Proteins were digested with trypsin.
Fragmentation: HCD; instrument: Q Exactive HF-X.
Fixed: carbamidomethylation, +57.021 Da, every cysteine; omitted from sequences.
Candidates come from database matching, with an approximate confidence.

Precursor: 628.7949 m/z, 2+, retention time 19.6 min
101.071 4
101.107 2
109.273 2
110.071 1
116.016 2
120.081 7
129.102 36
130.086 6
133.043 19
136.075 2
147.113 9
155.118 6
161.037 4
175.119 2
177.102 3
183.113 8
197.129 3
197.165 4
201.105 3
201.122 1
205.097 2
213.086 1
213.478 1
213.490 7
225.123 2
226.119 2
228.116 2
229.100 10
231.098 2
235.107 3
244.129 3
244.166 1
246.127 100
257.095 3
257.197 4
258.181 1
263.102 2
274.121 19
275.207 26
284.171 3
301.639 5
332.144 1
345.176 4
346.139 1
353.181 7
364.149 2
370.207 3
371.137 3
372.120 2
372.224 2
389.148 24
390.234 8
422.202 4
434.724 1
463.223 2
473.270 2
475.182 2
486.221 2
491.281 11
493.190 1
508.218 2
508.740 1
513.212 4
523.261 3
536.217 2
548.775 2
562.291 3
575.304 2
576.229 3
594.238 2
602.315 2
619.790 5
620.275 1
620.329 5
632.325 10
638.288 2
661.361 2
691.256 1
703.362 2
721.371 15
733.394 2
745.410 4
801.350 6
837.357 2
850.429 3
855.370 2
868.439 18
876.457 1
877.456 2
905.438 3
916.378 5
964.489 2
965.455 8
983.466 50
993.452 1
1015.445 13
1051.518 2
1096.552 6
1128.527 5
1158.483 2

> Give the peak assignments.
147.11 (y1) | 275.21 (y2) | 390.23 (y3) | 491.28 (y4) | 620.33 (y5) | 721.37 (y6) | 868.44 (y7) | 434.72 (y7^2) | 983.47 (y8) | 1096.55 (y9) | 548.78 (y9^2) | 274.12 (b2) | 389.15 (b3) | 536.22 (b4) | 129.10 (y1-H2O) | 130.09 (y1-NH3) | 257.20 (y2-H2O) | 258.18 (y2-NH3) | 372.22 (y3-H2O) | 473.27 (y4-H2O) | 602.32 (y5-H2O) | 703.36 (y6-H2O) | 850.43 (y7-H2O) | 965.46 (y8-H2O) | 371.14 (b3-H2O) | 133.04 (a1) | 246.13 (a2) | 508.22 (a4) | 619.79 (p-H2O^2) | 620.28 (p-NH3^2) | 213.09 (int TE-H2O) | 231.10 (int TE) | 235.11 (int DF-CO) | 244.13 (int DK) | 263.10 (int DF) | 332.14 (int TET) | 345.18 (int TDK) | 346.14 (int DFT-H2O) | 364.15 (int DFT) | 493.19 (int DFTE) | 101.11 (Imm-K) | 120.08 (Imm-F)

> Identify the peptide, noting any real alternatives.
CLDFTETDKK (prob. 0.99)